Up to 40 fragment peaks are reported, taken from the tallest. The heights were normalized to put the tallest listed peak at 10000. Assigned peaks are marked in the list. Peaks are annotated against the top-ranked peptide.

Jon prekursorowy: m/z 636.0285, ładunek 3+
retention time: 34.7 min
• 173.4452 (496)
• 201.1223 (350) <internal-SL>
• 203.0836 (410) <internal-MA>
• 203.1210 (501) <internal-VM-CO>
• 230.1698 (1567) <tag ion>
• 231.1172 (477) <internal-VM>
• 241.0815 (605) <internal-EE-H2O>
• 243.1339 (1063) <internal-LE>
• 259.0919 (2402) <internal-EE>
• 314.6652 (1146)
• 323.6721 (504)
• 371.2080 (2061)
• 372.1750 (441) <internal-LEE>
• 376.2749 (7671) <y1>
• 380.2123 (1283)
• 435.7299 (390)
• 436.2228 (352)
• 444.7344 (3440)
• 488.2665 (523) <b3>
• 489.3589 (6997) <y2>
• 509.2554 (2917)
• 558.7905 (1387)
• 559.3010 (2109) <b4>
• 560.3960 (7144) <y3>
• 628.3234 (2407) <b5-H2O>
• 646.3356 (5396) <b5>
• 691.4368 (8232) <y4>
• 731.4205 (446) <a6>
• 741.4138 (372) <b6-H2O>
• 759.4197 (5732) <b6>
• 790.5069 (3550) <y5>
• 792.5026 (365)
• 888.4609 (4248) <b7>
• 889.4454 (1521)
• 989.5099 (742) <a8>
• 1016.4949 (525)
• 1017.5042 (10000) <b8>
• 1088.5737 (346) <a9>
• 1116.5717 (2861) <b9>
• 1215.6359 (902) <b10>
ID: (+229.16)-SGNASLEEVVMALK(+229.16) (prob. 99%)
Molecular formula: C77[13C]8H146N18[15N]2O26S; Monoisotopic mass: 1905.0647 Da; Intensity explained: 83%; Bond coverage: 11 of 13; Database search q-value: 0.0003; Precursor neutral mass: 1905.064 Da

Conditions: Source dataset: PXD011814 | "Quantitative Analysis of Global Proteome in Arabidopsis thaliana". The sample analysed here came from Arabidopsis thaliana. Sample conditions: material: seedling. Digestion of the proteins employed trypsin. Acquisition details: instrument Q Exactive, fragmentation HCD.